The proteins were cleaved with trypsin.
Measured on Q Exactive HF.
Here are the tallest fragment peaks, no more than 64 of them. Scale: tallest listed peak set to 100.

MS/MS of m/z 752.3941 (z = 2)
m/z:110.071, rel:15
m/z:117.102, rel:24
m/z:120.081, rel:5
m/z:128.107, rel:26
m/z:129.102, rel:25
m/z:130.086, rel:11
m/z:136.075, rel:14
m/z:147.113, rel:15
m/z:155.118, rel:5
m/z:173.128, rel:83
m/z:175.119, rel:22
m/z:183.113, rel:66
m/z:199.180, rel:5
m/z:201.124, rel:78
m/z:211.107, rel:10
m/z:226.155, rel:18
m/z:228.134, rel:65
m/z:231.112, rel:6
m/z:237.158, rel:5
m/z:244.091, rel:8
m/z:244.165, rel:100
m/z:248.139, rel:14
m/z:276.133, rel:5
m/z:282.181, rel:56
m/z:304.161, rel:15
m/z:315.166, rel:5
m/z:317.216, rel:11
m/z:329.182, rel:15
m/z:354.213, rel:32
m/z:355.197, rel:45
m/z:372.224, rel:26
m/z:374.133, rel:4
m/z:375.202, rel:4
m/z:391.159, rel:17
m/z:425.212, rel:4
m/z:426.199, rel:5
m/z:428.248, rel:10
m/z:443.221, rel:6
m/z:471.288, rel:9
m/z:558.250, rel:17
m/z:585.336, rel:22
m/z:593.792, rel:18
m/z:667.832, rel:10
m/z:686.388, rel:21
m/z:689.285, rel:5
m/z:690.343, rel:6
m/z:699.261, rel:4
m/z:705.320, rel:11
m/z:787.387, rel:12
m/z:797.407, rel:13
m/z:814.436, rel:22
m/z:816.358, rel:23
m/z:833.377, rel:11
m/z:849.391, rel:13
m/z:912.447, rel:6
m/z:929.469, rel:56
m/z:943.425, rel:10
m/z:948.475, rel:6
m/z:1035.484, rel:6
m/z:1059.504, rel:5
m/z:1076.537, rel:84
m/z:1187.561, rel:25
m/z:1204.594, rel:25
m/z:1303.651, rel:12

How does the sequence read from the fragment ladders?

Neutral precursor mass: 1502.774 Da, from m/z 752.3941 at charge 2+.

We read the y series from the C-terminus, starting from water plus a proton (19.018):
y1 147.113: +128.095 = K
y2 244.165: +97.052 = P
y3 372.224: +128.059 = Q
y4 471.288: +99.064 = V
y5 585.336: +114.048 = N
y6 686.388: +101.052 = T
y7 814.436: +128.048 = Q
y8 929.469: +115.033 = D
y9 1076.537: +147.068 = F
y10 1204.594: +128.057 = Q
y11 1303.651: +99.057 = V
From the last y ion to the whole peptide (MH+): 200.13 = a gap, perhaps L/I + S, or T + V

Start at 1.007 (a proton) and follow the b series from the N-terminus:
b2 201.124: +200.117 = a gap, perhaps L/I + S, or T + V
b4 428.248: +227.124 = a gap, perhaps A + R, or L/I + N, or Q + V
b6 690.343: +262.095 = a gap, perhaps D + F, or M + M

That gives [200.117]VQFDQTNVQPK; these steps do not settle the rest.

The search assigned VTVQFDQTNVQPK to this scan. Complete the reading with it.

200.117 Da is VT, whose residues add up to 200.116.
Peptide mass: 1502.773 Da (calculated).

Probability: 0.99
Peak annotations: 147.113 (y1 +K); 244.165 (y2 +P); 372.224 (y3 +Q); 471.288 (y4 +V); 585.336 (y5 +N); 686.388 (y6 +T); 814.436 (y7 +Q); 929.469 (y8 +D); 1076.537 (y9 +F); 1204.594 (y10 +Q); 1303.651 (y11 +V); 201.124 (b2 +VT); 428.248 (b4 +VQ); 690.343 (b6 +FD); 129.102 (y1-H2O); 130.086 (y1-NH3); 226.155 (y2-H2O); 354.213 (y3-H2O); 355.197 (y3-NH3); 797.407 (y7-NH3); 912.447 (y8-NH3); 1059.504 (y9-NH3); 1187.561 (y10-NH3); 593.792 (y10-H2O++); 183.113 (b2-H2O); 282.181 (b3-H2O); 173.128 (a2); 228.134 (int. VQ); 244.091 (int. DQ); 248.139 (int. QF-CO); 276.133 (int. QF); 315.166 (int. TNV); 329.182 (int. TVQ); 375.202 (int. VQF); 391.159 (int. QFD); 443.221 (int. QTNV); 120.081 (immonium F)